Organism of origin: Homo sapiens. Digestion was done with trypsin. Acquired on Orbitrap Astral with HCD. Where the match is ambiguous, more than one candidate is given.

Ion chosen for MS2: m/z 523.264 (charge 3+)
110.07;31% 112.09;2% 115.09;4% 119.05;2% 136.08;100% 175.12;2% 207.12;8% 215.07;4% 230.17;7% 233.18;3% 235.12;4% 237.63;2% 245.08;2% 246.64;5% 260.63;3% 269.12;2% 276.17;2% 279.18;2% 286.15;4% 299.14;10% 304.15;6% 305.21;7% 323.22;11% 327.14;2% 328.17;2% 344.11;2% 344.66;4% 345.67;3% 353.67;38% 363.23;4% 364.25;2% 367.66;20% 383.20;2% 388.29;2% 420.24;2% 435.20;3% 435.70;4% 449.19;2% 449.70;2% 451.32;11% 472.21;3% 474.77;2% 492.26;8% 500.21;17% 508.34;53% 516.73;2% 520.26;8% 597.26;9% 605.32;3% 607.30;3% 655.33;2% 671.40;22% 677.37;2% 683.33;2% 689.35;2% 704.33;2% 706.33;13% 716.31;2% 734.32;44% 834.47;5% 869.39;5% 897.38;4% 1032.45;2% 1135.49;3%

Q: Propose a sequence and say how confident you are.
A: [+42.0106]-GDERPHYYGK[+304.2071]
Confidence: 99%

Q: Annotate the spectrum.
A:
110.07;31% [imm(H)] 112.09;2% [imm(R-NH3)] 115.09;4% [?] 119.05;2% [?] 136.08;100% [imm(Y)] 175.12;2% [?] 207.12;8% [internal PH-CO] 215.07;4% [b2] 230.17;7% [?] 233.18;3% [?] 235.12;4% [internal PH] 237.63;2% [?] 245.08;2% [internal DE] 246.64;5% [?] 260.63;3% [?] 269.12;2% [?] 276.17;2% [?] 279.18;2% [?] 286.15;4% [internal ER] 299.14;10% [?] 304.15;6% [?] 305.21;7% [tag ion] 323.22;11% [?] 327.14;2% [?] 328.17;2% [?] 344.11;2% [b3] 344.66;4% [?] 345.67;3% [?] 353.67;38% [?] 363.23;4% [?] 364.25;2% [?] 367.66;20% [b6++] 383.20;2% [internal ERP] 388.29;2% [?] 420.24;2% [?] 435.20;3% [?] 435.70;4% [?] 449.19;2% [b7++] 449.70;2% [b7++ isotope] 451.32;11% [y1] 472.21;3% [a4] 474.77;2% [?] 492.26;8% [?] 500.21;17% [b4] 508.34;53% [y2] 516.73;2% [?] 520.26;8% [internal ERPH] 597.26;9% [b5] 605.32;3% [?] 607.30;3% [?] 655.33;2% [?] 671.40;22% [y3] 677.37;2% [y8++] 683.33;2% [?] 689.35;2% [?] 704.33;2% [?] 706.33;13% [a6] 716.31;2% [b6-H2O] 734.32;44% [b6] 834.47;5% [y4] 869.39;5% [a7] 897.38;4% [b7] 1032.45;2% [?] 1135.49;3% [?]

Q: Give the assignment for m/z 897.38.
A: m/z 897.38 is identified as b7, representing the first 7 residues (GDERPHY), charge 1+.

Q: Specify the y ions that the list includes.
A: y1, y2, y3, y4 and y8.